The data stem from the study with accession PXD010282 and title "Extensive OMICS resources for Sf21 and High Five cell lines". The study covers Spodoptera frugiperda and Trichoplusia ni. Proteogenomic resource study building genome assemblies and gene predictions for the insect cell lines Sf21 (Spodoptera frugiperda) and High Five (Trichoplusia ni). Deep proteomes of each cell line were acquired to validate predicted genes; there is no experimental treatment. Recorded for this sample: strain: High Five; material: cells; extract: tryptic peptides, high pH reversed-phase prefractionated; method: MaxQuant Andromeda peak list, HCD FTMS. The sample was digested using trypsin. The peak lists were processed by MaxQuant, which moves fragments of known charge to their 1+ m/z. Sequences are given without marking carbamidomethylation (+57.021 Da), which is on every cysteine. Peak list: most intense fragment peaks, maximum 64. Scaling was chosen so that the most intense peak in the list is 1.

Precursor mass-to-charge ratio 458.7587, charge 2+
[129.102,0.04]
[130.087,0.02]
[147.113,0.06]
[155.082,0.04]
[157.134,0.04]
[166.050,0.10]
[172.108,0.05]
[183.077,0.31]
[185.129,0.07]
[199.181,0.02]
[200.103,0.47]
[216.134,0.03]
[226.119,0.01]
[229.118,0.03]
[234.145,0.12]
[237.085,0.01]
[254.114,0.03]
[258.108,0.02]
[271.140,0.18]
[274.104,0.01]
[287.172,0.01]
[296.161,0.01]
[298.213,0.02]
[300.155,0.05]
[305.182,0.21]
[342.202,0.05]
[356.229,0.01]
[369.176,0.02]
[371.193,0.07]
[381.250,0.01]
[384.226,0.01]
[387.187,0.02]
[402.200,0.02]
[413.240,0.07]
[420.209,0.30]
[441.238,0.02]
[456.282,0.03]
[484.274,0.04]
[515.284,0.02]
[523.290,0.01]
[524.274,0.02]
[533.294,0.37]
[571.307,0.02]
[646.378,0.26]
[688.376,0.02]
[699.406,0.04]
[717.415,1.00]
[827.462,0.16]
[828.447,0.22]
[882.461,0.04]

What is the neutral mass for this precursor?
M = (m/z − 1.00728) × 2 = 915.503 Da.

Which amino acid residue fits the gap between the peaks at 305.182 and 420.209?
For a gap of 115.027, the match is aspartate (D), with residue mass 115.027.

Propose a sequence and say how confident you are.
  AQAIIDASK: 0.99

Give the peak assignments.
  129.102 y1-H2O
  130.087 y1-NH3
  147.113 y1
  157.134 int. AI-CO
  172.108 a2
  183.077 b2-NH3
  185.129 int. AI
  200.103 b2
  216.134 y2-H2O
  229.118 int. ID
  234.145 y2
  254.114 b3-NH3
  271.140 b3
  274.104 int. DAS
  287.172 y3-H2O
  298.213 int. AII
  300.155 int. IDA
  305.182 y3
  342.202 int. IID
  356.229 a4
  384.226 b4
  387.187 int. IDAS
  402.200 y4-H2O
  413.240 int. AIID
  420.209 y4
  515.284 y5-H2O
  533.294 y5
  646.378 y6
  699.406 y7-H2O
  717.415 y7
  827.462 y8-H2O
  828.447 y8-NH3

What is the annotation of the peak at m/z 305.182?
The peak at m/z 305.182 is the ion y3, which here means the last 3 residues (ASK), charge 1+.